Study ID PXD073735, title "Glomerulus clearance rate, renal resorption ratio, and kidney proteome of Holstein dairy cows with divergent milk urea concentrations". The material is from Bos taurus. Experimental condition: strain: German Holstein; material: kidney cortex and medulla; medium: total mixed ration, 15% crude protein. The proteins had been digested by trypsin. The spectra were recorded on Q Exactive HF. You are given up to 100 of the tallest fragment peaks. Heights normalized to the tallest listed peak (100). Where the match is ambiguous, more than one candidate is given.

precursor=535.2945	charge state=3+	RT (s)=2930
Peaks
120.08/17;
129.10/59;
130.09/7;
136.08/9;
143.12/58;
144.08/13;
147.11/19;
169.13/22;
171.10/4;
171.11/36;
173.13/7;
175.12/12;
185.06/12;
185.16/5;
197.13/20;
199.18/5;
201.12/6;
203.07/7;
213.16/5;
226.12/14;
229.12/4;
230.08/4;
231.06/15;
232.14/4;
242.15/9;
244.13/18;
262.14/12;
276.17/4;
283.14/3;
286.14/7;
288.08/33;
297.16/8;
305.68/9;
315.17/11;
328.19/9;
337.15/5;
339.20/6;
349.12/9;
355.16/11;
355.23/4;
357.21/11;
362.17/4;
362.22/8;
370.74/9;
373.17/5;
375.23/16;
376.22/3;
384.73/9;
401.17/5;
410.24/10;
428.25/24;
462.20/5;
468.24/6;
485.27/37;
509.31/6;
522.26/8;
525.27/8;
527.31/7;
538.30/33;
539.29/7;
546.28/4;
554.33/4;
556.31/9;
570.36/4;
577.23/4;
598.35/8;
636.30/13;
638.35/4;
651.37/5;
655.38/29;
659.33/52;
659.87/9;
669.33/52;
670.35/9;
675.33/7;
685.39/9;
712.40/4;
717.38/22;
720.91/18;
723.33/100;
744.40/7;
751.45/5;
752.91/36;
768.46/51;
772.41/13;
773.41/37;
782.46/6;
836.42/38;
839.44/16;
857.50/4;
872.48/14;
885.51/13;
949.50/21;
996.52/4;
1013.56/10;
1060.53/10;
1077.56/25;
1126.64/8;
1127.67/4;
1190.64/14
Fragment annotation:
* 147.11 = y1
* 262.14 = y2
* 375.23 = y3
* 522.26 = y4
* 636.30 = y5
* 723.33 = y6
* 362.17 = y6²⁺
* 836.42 = y7
* 949.50 = y8
* 1077.56 = y9
* 1190.64 = y10
* 659.87 = y11²⁺
* 717.38 = y12²⁺
* 752.91 = y13²⁺
* 171.11 = b2
* 286.14 = b3
* 527.31 = b5
* 655.38 = b6
* 328.19 = b6²⁺
* 768.46 = b7
* 384.73 = b7²⁺
* 129.10 = y1-H2O
* 130.09 = y1-NH3
* 244.13 = y2-H2O
* 357.21 = y3-H2O
* 659.33 = y6-CH4SO
* 772.41 = y7-CH4SO
* 885.51 = y8-CH4SO
* 1013.56 = y9-CH4SO
* 1060.53 = y9-NH3
* 1126.64 = y10-CH4SO
* 651.37 = y11-NH3²⁺
* 685.39 = y12-CH4SO²⁺
* 720.91 = y13-CH4SO²⁺
* 744.40 = y13-NH3²⁺
* 509.31 = b5-H2O
* 638.35 = b6-NH3
* 376.22 = b7-NH3²⁺
* 143.12 = a2
* 173.13 = internal IS-CO
* 201.12 = internal IS
* 229.12 = internal LD
* 242.15 = internal IQ
* 315.17 = internal ADK
* 349.12 = internal SNM[Oxidation]
* 355.23 = internal IQL
* 428.25 = internal ADKI
* 462.20 = internal ISNM[Oxidation]
* 485.27 = internal DKIQ
Candidate peptides:
* VADKIQLISNM[Oxidation]LDK (confidence 99%)
Chemical formula: C69H122N18O23S | Monoisotopic mass: 1602.8651 Da | Mass error: -2.1 ppm | Bonds covered: 13 of 13 | From protein: Phosphoglycerate kinase 1 (PGK1, Q3T0P6) | Precursor neutral mass: 1602.862 Da | Order not fixed by the main ion series: none